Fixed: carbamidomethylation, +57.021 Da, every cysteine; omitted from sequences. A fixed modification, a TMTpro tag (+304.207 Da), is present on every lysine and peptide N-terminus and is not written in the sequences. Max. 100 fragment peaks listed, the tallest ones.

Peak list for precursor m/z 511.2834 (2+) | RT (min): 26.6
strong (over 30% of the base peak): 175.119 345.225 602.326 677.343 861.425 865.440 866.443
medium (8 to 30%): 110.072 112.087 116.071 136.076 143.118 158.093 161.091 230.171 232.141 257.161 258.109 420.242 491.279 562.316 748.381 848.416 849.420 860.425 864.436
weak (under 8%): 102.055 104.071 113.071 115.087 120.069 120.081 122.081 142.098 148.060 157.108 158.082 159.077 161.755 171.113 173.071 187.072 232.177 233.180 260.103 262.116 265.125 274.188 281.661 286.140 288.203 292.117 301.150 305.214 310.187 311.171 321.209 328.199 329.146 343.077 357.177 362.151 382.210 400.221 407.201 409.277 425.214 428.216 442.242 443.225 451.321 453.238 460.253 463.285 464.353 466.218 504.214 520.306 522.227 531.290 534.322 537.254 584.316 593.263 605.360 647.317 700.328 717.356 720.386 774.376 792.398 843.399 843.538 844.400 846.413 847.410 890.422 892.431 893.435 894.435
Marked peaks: y1 +R (175.119) | y2 +V (274.188) | y3 +A (345.225) | y4 +D (460.253) | y5 +A (531.290) | y6 +A (602.326) | b1 +D (420.242) | b2 +A (491.279) | b3 +A (562.316) | b4 +D (677.343) | b5 +A (748.381) | y1-H2O (157.108) | y1-NH3 (158.093) | y2-NH3 (257.161) | y3-NH3 (328.199) | y4-H2O (442.242) | y4-NH3 (443.225) | y6-H2O (584.316) | a2 (463.285) | a3 (534.322) | a5 (720.386) | int. AV-CO (143.118) | int. AD-CO (159.077) | int. AV (171.113) | int. AD (187.072) | int. AAD (258.109) | int. DAV (286.140) | int. AADA (329.146) | int. ADAV (357.177) | immonium R-NH3 (112.087) | intact tag (305.214)
Top hit: DAADAVR (0.99)
Elemental formula: C36[13C]7H73N11[15N]2O15
Mass error: -0.2 ppm
Bonds covered: 6 of 6
Precursor neutral mass: 1020.552 Da
Order not fixed by the main ion series: none

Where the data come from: The sample originates from Homo sapiens. The sample: strain: PC3; fraction: 18. Proteins were digested with trypsin. Tandem mass spectra were obtained on Q Exactive by means of HCD fragmentation.